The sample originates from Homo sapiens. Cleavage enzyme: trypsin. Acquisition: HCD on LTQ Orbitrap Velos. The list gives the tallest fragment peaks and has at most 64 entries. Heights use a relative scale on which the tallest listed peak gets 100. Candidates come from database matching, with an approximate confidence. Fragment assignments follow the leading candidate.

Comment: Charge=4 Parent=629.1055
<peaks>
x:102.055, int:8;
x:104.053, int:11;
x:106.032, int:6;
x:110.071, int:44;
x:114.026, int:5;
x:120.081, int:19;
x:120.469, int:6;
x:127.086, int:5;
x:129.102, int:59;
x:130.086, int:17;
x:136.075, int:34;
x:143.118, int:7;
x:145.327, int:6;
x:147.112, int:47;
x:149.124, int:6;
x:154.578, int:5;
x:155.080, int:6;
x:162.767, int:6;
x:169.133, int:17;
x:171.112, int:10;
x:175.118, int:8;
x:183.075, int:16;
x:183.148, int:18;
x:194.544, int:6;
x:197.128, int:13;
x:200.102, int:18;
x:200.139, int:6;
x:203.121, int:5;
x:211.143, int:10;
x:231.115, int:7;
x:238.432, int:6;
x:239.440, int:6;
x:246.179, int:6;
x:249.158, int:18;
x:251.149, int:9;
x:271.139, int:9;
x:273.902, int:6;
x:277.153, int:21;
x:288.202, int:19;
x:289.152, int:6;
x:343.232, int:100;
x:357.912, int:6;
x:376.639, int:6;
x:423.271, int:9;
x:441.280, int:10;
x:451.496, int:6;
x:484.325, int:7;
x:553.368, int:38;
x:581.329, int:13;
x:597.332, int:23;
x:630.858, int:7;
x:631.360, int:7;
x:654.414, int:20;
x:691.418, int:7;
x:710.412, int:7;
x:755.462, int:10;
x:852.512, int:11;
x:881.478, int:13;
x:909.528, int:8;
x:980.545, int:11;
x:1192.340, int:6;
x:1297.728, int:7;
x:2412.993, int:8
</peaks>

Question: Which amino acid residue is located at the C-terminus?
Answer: Lysine (K).

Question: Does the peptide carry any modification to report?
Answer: No, nothing to report.

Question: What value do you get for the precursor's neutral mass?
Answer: First m/z − 1.00728, then × 4: 2512.393 Da.

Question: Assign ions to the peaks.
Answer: 147.11 (y1 +K) | 246.18 (y2 +V) | 343.23 (y3 +P) | 553.37 (y5 +PI) | 654.41 (y6 +T) | 755.46 (y7 +T) | 852.51 (y8 +P) | 909.53 (y9 +G) | 200.10 (b2 +AQ) | 441.28 (b4 +KL) | 691.42 (b6 +LH) | 581.33 (b10 2+) | 630.86 (b11 2+ +V) | 129.10 (y1-H2O) | 130.09 (y1-NH3) | 183.08 (b2-NH3) | 423.27 (b4-H2O) | 127.09 (internal GP-CO) | 143.12 (internal LG-CO) | 155.08 (internal GP) | 169.13 (internal PV-CO) | 171.11 (internal LG) | 183.15 (internal PI-CO) | 197.13 (internal PV) | 203.12 (internal VM-CO) | 211.14 (internal PI) | 231.12 (internal VM) | 249.16 (internal YL-CO) | 251.15 (internal LH) | 271.14 (internal VNG) | 277.15 (internal YL) | 104.05 (M immonium) | 110.07 (H immonium) | 136.08 (Y immonium) | 631.36 (b11 2+ iso1)

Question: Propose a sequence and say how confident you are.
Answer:
* AQKLLHYLGHVMVNGPTTPIPVK (confidence 0.99)